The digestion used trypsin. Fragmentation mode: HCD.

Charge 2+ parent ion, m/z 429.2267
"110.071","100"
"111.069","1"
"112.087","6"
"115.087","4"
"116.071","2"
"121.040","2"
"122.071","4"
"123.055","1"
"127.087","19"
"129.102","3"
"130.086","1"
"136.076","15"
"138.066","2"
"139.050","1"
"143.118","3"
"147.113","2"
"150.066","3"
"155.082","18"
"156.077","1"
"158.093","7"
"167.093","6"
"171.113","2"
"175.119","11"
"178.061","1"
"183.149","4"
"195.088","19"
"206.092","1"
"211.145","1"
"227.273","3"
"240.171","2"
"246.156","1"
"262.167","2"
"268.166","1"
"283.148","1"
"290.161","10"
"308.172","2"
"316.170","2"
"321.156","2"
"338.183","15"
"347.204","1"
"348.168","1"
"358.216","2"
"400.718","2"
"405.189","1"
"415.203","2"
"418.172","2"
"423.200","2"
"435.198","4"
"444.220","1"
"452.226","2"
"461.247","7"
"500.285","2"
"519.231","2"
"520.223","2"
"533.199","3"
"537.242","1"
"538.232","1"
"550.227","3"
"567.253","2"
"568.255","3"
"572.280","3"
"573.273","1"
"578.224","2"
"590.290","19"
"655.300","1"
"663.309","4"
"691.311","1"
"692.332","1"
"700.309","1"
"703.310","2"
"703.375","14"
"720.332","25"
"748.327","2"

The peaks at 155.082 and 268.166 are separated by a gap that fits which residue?
The separation is 113.084, consistent with leucine or isoleucine (L/I) at residue mass 113.084.

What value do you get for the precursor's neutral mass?
Subtract 1.00728 from the m/z and multiply the result by 2: 856.439 Da.

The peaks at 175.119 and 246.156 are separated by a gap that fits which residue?
The spacing of 71.037 matches alanine (A), whose residue mass is 71.037.

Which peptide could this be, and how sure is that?
1) PGIQDTAR: 98%

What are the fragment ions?
112.087 = immonium R-17, 127.087 = a2, 155.082 = b2, 158.093 = y1-17, 175.119 = y1, 240.171 = a3, 246.156 = y2, 268.166 = b3, 347.204 = y3, 444.220 = y4-18, 572.280 = y5-18, 590.290 = y5, 703.375 = y6

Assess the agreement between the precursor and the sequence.
The computed m/z is 429.2274; the error is therefore -1.7 ppm.

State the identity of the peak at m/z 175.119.
m/z 175.119 represents y1, namely the last residue (R), charge 1+.

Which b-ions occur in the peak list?
b2 and b3.

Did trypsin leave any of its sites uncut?
There are none.